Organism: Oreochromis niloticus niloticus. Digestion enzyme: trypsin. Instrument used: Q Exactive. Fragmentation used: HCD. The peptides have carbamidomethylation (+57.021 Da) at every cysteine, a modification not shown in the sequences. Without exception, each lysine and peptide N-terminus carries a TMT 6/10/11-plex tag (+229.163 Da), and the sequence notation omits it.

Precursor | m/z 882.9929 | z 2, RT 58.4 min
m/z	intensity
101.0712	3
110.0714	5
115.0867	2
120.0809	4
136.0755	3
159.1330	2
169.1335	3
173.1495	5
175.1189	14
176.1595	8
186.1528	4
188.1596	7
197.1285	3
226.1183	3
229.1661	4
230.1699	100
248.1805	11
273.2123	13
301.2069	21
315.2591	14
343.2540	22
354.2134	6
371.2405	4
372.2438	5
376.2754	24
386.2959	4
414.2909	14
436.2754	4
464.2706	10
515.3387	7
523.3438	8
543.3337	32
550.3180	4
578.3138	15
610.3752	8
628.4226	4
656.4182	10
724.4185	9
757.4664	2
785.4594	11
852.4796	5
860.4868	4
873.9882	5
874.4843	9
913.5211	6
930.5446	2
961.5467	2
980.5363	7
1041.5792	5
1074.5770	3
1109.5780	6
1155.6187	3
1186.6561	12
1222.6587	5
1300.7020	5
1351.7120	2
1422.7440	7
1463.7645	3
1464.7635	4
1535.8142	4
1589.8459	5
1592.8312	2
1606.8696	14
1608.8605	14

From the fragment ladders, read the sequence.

A precursor at m/z 882.9929 with charge 2+ means a neutral mass of 1763.971 Da.

y-ion series, C-terminus onward, starting at 19.018 (water plus a proton):
y1 376.2754: +357.2576 = K(+229.16)
y2 523.3438: +147.0684 = F
y3 610.3752: +87.0314 = S
y4 724.4185: +114.0433 = N
y5 852.4796: +128.0611 = Q
y6 980.5363: +128.0567 = Q
y7 1109.5780: +129.0417 = E
y8 1222.6587: +113.0807 = L/I
y9 1351.7120: +129.0533 = E
y10 1422.7440: +71.0320 = A
Intact peptide (MH+) less the final y ion: 342.23 = L/I with the terminal +229.16

b-ion series, N-terminus onward, starting at 1.007 (a proton):
b1 343.2540: +342.2467 = L/I with the terminal +229.16
b2 414.2909: +71.0369 = A
b3 543.3337: +129.0428 = E
b4 656.4182: +113.0845 = L/I
b5 785.4594: +129.0412 = E
b6 913.5211: +128.0617 = Q
b7 1041.5792: +128.0581 = Q
b8 1155.6187: +114.0395 = N
Beyond the last b ion, up to the whole peptide (MH+, less water): 591.35 = residues not identified by this step

The peptide assignment is LAEIEQQNSFK, for which the calculated mass is 1763.982 Da. Note that the steps do not separate L from I.

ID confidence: confident
Identified fragments: 101.0712: immonium Q, 120.0809: immonium F, 230.1699: cleaved tag, 315.2591: a1, 343.2540: b1, 376.2754: y1, 386.2959: a2, 414.2909: b2, 515.3387: a3, 523.3438: y2, 543.3337: b3, 610.3752: y3, 628.4226: a4, 656.4182: b4, 724.4185: y4, 757.4664: a5, 785.4594: b5, 852.4796: y5, 873.9882: p-18^2, 874.4843: p-17^2, 913.5211: b6, 980.5363: y6, 1041.5792: b7, 1109.5780: y7, 1155.6187: b8, 1222.6587: y8, 1351.7120: y9, 1422.7440: y10